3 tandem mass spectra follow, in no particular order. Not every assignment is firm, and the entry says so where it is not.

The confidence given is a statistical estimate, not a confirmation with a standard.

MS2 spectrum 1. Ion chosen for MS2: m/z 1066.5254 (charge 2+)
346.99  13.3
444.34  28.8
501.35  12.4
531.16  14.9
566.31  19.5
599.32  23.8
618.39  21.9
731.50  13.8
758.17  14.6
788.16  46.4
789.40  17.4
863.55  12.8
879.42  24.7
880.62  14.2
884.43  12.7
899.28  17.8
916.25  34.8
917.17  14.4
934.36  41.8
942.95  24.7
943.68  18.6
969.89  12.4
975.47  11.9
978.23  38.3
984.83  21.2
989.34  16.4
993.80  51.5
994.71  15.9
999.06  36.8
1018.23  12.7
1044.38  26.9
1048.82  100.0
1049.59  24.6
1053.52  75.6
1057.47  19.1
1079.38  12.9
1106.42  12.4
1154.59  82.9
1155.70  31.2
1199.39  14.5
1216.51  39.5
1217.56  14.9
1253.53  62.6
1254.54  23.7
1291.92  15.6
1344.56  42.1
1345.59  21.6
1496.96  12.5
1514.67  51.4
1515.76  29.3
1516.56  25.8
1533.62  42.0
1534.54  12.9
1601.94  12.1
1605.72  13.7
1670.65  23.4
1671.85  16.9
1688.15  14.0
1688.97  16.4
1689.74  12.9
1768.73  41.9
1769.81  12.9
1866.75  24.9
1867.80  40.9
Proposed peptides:
* HKVYAC[+47.9847]EVTHQGLSSPVTK [90%]
Calculated monoisotopic mass: 2131.0368 Da | Residues whose order the peaks leave open: H1-K2, V3-A5, C6-E7, P16-V17
Fragment annotation: 1154.59 y11, 1053.52 y10, 1253.53 y12, 993.80 b18(2+), 1514.67 b13, 788.16 y8, 1344.56 b11, 1533.62 y14, 1768.73 b16-NH3, 934.36 y17(2+), 1867.80 b17-NH3, 1216.51 b10, 978.23 b8, 916.25 y9, 1155.70 y11 13C, 1515.76 b13 13C, 444.34 y4, 1866.75 y17, 879.42 b7, 942.95 b17(2+), 599.32 b5, 1254.54 y12 13C, 1670.65 b15-H2O, 618.39 y6, 1345.59 b11 13C, 1057.47 precursor-H2O(2+), 1688.97 b15, 1217.56 b10 13C, 531.16 y5, 1199.39 b10-NH3, 917.17 y9 13C, 880.62 b7 13C, 731.50 y7, 346.99 y3 or b3-H2O, 1534.54 y14 13C, 1769.81 b16-NH3 13C, 1079.38 b9, 884.43 y16(2+) or b16-H2O(2+), 1601.94 b14

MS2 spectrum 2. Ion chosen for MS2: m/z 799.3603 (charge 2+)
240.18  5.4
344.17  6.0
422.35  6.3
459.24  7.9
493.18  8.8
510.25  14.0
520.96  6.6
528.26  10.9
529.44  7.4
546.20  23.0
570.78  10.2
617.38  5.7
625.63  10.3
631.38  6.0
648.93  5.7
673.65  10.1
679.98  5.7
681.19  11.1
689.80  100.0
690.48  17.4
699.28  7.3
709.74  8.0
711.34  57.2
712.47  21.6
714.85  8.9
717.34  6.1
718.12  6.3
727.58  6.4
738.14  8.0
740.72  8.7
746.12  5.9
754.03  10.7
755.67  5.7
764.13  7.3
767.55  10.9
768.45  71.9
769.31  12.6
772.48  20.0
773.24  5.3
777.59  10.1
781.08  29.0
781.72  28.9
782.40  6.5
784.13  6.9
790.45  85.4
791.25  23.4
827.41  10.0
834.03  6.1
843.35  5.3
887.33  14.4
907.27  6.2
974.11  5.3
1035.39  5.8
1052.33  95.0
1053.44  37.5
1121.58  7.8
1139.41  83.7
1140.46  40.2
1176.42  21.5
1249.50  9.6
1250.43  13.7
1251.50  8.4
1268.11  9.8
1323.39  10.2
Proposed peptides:
* TTQQSPEDC[+71.0371]DFKK [75%]
Fragment annotation: 1052.33 y8, 790.45 precursor-H2O(2+), 1139.41 y9, 711.34 y5, 1140.46 y9 13C, 1053.44 y8 13C, 546.20 b5, 712.47 y5 13C, 1176.42 b10, 887.33 b8, 1250.43 y10-NH3, 528.26 b5-H2O, 1323.39 b11, 1249.50 y10-H2O, 1251.50 y10-NH3 13C, 459.24 b4, 1121.58 y9-H2O, 422.35 y3, 1035.39 y8-NH3

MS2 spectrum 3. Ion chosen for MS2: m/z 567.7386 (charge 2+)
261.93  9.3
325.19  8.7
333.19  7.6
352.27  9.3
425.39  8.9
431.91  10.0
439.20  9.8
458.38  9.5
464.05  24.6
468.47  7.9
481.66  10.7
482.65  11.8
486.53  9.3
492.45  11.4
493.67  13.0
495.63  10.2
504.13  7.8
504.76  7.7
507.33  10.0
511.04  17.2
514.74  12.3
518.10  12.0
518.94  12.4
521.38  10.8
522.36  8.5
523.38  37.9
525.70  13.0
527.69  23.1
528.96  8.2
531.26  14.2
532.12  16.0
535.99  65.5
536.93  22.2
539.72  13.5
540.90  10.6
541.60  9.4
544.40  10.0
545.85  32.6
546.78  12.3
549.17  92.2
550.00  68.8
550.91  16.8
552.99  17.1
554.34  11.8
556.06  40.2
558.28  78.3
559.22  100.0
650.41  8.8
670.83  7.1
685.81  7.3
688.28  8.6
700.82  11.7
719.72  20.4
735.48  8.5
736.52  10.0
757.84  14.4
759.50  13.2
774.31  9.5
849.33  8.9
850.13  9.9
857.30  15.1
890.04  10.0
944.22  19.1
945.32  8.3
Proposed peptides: unassigned

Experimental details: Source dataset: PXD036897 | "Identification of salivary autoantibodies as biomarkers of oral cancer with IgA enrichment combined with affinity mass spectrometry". The sample was obtained from Homo sapiens. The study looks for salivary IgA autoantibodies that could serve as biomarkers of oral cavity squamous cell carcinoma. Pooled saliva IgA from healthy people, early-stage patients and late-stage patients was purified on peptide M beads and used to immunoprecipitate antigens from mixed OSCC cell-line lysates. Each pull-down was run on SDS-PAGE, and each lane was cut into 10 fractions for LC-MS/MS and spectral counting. The proteins had been digested by trypsin. Precursors were fragmented using CID; instrument: LTQ Orbitrap XL. Fragment m/z values are accurate only to about 0.5.